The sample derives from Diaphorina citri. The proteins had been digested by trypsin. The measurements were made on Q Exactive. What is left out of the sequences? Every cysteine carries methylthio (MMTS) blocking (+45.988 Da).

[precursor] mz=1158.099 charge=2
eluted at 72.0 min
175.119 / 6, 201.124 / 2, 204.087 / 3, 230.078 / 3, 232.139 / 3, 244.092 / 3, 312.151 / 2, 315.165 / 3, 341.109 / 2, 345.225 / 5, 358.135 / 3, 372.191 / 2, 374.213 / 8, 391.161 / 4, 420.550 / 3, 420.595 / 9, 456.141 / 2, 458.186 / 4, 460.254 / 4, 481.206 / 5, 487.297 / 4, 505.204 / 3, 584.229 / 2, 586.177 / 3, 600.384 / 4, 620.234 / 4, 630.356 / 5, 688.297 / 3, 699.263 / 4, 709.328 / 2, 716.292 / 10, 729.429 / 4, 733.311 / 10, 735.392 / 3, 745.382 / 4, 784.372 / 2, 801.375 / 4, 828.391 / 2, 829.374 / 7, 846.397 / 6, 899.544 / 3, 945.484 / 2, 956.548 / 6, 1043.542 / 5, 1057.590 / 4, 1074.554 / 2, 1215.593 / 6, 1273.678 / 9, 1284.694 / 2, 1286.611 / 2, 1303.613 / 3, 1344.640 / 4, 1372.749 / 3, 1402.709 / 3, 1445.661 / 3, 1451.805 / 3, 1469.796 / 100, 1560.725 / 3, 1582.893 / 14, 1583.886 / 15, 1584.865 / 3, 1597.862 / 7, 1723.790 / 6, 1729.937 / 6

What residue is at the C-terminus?
It is arginine (R).

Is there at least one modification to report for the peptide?
No modification to report.

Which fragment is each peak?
{"175.12": "y1", "374.21": "y3", "487.30": "y4", "600.38": "y5", "729.43": "y6", "899.54": "y8", "956.55": "y9", "1057.59": "y10", "1273.68": "y12", "1372.75": "y13", "1469.80": "y14", "735.39": "y14(2+)", "1582.89": "y15", "1729.94": "y16", "458.19": "b4", "733.31": "b6", "846.40": "b7", "1451.81": "y14-18", "716.29": "b6-17", "828.39": "b7-18", "829.37": "b7-17", "201.12": "a2", "315.17": "a3", "230.08": "internal DN", "244.09": "internal DQ", "358.14": "internal NDQ", "391.16": "internal DQF", "505.20": "internal NDQF", "1583.89": "y15 iso1"}

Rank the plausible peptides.
LDNDQFLPVDTTGGIELLAQR (99%)

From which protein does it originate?
V-type proton ATPase subunit E-like (LOC103523463, A0A1S3DRL7), residues 167 to 187.